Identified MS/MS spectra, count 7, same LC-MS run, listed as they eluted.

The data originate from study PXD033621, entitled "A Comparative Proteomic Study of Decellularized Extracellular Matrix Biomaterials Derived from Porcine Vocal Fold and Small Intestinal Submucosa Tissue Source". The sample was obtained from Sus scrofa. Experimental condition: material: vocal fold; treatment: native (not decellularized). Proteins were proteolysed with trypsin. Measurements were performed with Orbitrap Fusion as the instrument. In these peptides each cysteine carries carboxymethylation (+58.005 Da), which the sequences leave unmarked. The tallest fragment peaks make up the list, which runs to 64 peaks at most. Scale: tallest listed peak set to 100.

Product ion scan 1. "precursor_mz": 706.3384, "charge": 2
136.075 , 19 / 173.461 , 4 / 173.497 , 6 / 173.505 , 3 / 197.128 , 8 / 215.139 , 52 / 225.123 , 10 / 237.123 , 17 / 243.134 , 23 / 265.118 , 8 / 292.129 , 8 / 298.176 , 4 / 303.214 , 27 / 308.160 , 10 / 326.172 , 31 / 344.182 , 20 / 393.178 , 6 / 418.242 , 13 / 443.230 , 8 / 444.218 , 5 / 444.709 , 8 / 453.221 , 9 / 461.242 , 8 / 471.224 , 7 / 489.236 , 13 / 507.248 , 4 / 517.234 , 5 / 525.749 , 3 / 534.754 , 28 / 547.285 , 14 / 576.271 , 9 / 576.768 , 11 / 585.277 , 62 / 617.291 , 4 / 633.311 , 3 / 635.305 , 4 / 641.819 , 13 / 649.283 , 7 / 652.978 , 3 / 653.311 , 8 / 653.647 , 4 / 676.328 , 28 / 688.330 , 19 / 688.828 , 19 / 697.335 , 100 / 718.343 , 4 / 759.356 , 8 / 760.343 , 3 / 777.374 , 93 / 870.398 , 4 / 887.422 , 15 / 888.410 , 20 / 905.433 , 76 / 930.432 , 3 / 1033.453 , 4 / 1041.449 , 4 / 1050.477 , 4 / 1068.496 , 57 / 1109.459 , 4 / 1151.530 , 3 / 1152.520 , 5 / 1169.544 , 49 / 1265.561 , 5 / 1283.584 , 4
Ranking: {"ELTYQTEEDRK": "99%"}
Formula: C59H94N16O24
Share of listed intensity explained: 86%
Order not fixed by the main ion series: none
Interpreted peaks:
303.214 y2
418.242 y3
547.285 y4
676.328 y5
777.374 y6
905.433 y7
453.221 y7 2+
1068.496 y8
534.754 y8 2+
1169.544 y9
585.277 y9 2+
641.819 y10 2+
243.134 b2
344.182 b3
507.248 b4
635.305 b5
1109.459 b9
1265.561 b10
760.343 y6-NH3
887.422 y7-H2O
888.410 y7-NH3
444.218 y7-H2O 2+
444.709 y7-NH3 2+
1050.477 y8-H2O
525.749 y8-H2O 2+
1151.530 y9-H2O
1152.520 y9-NH3
576.271 y9-H2O 2+
576.768 y9-NH3 2+
633.311 y10-NH3 2+
225.123 b2-H2O
326.172 b3-H2O
489.236 b4-H2O
617.291 b5-H2O
718.343 b6-H2O
215.139 a2
697.335 prec-H2O 2+
237.123 int TY-CO
265.118 int TY
292.129 int YQ
393.178 int TYQ
136.075 imm. Y

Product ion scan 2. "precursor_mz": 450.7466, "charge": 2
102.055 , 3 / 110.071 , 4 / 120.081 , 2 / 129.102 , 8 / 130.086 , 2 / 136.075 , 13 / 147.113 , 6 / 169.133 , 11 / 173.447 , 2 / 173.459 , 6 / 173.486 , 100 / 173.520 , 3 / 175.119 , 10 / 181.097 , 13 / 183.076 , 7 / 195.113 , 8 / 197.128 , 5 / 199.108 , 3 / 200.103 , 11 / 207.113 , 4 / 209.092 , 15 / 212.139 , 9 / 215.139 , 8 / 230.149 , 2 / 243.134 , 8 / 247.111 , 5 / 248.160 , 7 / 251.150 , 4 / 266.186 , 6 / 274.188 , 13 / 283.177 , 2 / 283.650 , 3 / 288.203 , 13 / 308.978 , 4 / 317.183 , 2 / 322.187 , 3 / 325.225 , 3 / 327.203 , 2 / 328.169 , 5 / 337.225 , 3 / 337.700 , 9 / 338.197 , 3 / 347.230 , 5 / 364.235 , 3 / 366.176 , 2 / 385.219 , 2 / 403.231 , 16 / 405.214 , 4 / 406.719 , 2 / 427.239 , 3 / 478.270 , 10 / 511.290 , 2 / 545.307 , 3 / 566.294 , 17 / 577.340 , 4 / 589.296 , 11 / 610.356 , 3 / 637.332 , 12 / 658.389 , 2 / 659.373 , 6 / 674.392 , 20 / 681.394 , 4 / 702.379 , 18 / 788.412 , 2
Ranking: {"EPPVMVTK": "99%"}
Formula: C40H69N9O12S
Share of listed intensity explained: 19%
Order not fixed by the main ion series: E1-P2
Interpreted peaks:
147.113 y1
248.160 y2
347.230 y3
478.270 y4
577.340 y5
674.392 y6
337.700 y6 2+
129.102 y1-H2O
130.086 y1-NH3
230.149 y2-H2O
209.092 b2-H2O
405.214 b4-H2O
102.055 a1
199.108 a2

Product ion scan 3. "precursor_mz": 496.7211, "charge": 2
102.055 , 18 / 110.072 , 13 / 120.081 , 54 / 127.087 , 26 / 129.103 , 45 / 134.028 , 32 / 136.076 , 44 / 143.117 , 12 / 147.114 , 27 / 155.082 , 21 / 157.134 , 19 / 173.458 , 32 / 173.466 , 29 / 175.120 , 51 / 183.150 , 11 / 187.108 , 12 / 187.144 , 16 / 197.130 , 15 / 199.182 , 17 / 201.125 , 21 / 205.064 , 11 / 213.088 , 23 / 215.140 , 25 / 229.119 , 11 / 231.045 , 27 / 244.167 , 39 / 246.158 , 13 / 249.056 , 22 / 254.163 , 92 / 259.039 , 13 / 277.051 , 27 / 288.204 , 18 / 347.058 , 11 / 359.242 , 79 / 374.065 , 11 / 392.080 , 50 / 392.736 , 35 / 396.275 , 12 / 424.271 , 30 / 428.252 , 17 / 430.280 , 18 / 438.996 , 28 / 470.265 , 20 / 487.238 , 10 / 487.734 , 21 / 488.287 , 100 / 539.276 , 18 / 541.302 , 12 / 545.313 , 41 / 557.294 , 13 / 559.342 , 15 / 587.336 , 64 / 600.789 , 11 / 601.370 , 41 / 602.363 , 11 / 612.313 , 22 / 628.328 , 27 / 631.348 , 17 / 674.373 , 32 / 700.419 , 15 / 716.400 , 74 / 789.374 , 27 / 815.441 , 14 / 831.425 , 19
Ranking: {"CDDLEALR": "99%"}
Formula: C39H65N11O17S
Share of listed intensity explained: 32%
Order not fixed by the main ion series: none
Interpreted peaks:
175.120 y1
288.204 y2
359.242 y3
488.287 y4
601.370 y5
716.400 y6
831.425 y7
277.051 b2
392.080 b3
259.039 b2-H2O
374.065 b3-H2O
134.028 a1
249.056 a2
102.055 imm. E

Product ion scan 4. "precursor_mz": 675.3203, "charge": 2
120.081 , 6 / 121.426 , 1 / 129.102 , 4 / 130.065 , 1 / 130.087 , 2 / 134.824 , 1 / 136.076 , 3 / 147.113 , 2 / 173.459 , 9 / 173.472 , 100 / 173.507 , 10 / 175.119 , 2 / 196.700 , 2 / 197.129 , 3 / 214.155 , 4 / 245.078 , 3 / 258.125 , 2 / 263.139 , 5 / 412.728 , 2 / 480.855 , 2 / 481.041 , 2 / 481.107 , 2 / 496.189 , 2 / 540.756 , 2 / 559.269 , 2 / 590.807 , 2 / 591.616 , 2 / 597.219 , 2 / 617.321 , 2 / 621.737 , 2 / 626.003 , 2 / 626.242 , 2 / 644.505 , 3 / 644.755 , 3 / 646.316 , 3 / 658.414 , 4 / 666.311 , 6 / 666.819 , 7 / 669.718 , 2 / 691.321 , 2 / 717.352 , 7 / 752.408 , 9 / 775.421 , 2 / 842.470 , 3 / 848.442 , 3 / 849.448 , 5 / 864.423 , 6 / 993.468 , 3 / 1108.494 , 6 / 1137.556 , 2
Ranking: {"QIDEFANDIER": "99%"}
Formula: C57H88N16O22
Share of listed intensity explained: 16%
Order not fixed by the main ion series: Q1-I2, N7-E10
Interpreted peaks:
175.119 y1
646.316 y5
717.352 y6
864.423 y7
993.468 y8
1108.494 y9
214.155 a2
666.311 prec-H2O 2+
120.081 imm. F

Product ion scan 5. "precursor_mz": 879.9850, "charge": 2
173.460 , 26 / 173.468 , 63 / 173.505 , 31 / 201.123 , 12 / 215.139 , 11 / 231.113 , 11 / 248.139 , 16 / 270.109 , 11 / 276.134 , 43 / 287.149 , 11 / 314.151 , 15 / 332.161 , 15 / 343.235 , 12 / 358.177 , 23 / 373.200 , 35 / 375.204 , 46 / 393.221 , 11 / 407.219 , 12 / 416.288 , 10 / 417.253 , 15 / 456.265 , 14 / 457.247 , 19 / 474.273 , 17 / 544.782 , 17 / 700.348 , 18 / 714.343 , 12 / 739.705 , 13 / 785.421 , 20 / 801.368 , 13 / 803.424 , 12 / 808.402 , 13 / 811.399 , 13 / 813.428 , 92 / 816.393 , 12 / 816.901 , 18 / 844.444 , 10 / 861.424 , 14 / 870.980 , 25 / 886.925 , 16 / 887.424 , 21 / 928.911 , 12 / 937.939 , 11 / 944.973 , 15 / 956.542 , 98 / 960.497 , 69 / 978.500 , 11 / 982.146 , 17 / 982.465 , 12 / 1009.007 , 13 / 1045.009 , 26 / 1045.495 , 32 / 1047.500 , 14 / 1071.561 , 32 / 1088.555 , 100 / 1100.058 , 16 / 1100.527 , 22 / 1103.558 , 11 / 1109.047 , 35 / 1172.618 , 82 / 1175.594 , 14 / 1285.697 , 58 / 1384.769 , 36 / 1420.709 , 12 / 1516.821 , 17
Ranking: {"QFVVITDPVTNEGVLK": "90%"}
Formula: C80H131N19O25
Share of listed intensity explained: 35%
Order not fixed by the main ion series: Q1-F2, P8-E12, G13-K16
Interpreted peaks:
416.288 y4
956.542 y9
1071.561 y10
1172.618 y11
1285.697 y12
1384.769 y13
276.134 b2
375.204 b3
474.273 b4
803.424 b7
358.177 b3-NH3
456.265 b4-H2O
457.247 b4-NH3
785.421 b7-H2O
248.139 a2
870.980 prec-H2O 2+

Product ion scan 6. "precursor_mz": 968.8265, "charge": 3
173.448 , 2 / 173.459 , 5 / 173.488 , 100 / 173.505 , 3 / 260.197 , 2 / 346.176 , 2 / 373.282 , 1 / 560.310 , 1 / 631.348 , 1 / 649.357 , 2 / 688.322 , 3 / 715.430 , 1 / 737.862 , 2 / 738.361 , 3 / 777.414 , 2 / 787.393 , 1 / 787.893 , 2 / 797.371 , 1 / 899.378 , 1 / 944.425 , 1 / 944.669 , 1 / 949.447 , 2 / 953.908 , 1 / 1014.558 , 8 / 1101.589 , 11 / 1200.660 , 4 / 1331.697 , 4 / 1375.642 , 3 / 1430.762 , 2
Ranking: {"VTYLTAQGDPAEEVVMVSGNQNDLLLK": "90%"}
Formula: C126H206N32O44S
Share of listed intensity explained: 26%
Order not fixed by the main ion series: V1-A6, G8-E13, G19-Q21, N22-L24, L26-K27
Interpreted peaks:
260.197 y2
373.282 y3
715.430 y6
1014.558 y9
1101.589 y10
1200.660 y11
1331.697 y12
1430.762 y13
649.357 b6
777.414 b7
1375.642 b13
346.176 b3-H2O
560.310 b5-H2O
631.348 b6-H2O

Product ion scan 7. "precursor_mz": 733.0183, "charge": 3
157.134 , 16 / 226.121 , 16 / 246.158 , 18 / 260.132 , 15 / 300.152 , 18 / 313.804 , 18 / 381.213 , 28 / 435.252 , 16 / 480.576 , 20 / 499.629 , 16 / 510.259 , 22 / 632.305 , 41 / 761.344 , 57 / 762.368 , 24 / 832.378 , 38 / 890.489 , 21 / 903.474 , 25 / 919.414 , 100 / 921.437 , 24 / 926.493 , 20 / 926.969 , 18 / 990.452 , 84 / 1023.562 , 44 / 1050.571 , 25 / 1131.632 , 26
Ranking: {"EAVVEFFNSALASAEEEQAR": "90%"}
Formula: C95H145N25O35
Share of listed intensity explained: 54%
Order not fixed by the main ion series: E1-V3, V4-L11, E16-Q18, A19-R20
Interpreted peaks:
246.158 y2
632.305 y5
761.344 y6
832.378 y7
919.414 y8
990.452 y9
300.152 b3
381.213 b4-H2O
510.259 b5-H2O